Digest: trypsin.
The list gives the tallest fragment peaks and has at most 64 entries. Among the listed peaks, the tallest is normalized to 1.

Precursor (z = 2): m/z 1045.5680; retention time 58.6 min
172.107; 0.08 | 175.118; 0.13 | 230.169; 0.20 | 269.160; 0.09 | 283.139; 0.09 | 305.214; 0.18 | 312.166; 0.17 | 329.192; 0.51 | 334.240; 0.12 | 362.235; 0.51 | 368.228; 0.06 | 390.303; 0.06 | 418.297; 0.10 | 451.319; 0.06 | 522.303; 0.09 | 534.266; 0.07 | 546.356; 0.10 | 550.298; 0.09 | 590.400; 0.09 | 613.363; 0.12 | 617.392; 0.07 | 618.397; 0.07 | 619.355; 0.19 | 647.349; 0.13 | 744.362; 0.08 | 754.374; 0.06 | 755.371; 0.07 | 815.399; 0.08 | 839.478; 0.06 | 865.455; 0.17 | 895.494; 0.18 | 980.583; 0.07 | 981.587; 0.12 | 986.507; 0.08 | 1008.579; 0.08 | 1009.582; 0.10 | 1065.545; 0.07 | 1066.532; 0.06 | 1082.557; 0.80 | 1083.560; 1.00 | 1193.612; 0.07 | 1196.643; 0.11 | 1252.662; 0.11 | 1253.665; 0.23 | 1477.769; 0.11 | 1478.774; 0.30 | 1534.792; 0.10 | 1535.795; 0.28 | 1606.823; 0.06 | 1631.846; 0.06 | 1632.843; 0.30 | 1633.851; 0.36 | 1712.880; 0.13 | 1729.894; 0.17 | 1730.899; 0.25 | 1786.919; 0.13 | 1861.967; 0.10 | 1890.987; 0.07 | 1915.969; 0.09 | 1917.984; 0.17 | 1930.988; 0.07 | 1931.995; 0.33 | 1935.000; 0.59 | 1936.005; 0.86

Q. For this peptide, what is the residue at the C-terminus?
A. R, that is, arginine.

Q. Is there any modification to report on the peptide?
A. Yes, modified as follows: a TMTpro tag on the N-terminus.

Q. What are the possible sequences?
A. (tmtpro)-GPPGPQGLPGLAGTAGEPGR (confident)

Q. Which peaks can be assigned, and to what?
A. y1 = 175.118; y3 = 329.192; y8 = 744.362; y9 = 815.399; y12 = 1082.557; y14 = 1252.662; y16 = 1477.769; y17 = 1534.792; y18 = 1631.846; b1 = 362.235; b4 = 613.363; b7 = 895.494; b8 = 1008.579; y3-NH3 = 312.166; a1 = 334.240; a8 = 980.583; int(GPQ) = 283.139; int(PPGPQG) = 534.266; int(PGPQGL) = 550.298; whole tag = 305.214; y12 13C = 1083.560

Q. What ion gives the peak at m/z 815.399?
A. The ion y9 accounts for m/z 815.399: the last 9 residues (AGTAGEPGR), charge 1+.